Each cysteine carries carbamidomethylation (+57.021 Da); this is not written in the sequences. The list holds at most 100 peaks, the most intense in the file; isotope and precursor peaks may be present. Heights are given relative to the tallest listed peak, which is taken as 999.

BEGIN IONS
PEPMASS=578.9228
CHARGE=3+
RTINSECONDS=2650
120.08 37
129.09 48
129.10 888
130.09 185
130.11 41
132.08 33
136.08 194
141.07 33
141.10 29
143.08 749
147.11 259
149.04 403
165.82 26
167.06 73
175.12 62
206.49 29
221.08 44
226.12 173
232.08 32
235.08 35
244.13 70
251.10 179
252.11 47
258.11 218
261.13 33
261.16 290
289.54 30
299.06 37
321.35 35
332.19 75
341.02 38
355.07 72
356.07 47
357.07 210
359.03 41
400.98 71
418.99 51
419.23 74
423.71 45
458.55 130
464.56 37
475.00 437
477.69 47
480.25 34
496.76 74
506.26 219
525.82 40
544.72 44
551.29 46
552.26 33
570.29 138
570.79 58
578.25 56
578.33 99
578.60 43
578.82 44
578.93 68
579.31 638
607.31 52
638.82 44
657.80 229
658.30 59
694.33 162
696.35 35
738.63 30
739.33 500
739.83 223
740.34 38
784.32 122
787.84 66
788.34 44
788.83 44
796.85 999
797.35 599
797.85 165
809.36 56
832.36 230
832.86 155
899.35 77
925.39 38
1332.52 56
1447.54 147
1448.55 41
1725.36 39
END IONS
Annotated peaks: y1 = 147.11, y2 = 261.16, y3 = 332.19, y4 = 419.23, y5 = 506.26, y6 = 607.31, y7 = 694.33, y8 = 809.36, y12^2+ = 657.80, y13^2+ = 739.33, y14^2+ = 796.85, y15^2+ = 832.36, b2 = 143.08, b3 = 258.11, y1-H2O = 129.10, y1-NH3 = 130.09, y2-NH3 = 244.13, y14-H2O^2+ = 787.84, immonium Y = 136.08, y1-H2O 13C = 130.11, y12^2+ 13C = 658.30, y13^2+ 13C = 739.83, y14-H2O^2+ 13C = 788.34, y14-H2O^2+ 13C2 = 788.83, y14^2+ 13C = 797.35, y14^2+ 13C2 = 797.85, y15^2+ 13C = 832.86
Proposed peptide: AADYYRGEDSTSSANK (prob. 0.99)
Mods: none
Elemental formula: C71H107N21O30
Monoisotopic mass: 1733.7493 Da
Mass error: -1.6 ppm
Explained intensity: 59%
Backbone bonds with an ion: 12 of 15
From protein: Alpha-soluble NSF attachment protein (TRIADDRAFT_32131, B3SAL0)
Protein positions: 149-164
Precursor neutral mass: 1733.747 Da

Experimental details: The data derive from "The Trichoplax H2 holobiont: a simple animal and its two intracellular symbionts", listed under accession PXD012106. Taxon: Trichoplax sp. H2. Conditions of this sample: material: whole animals. The proteins underwent trypsin digestion. Fragmentation by HCD; spectra measured on Q Exactive.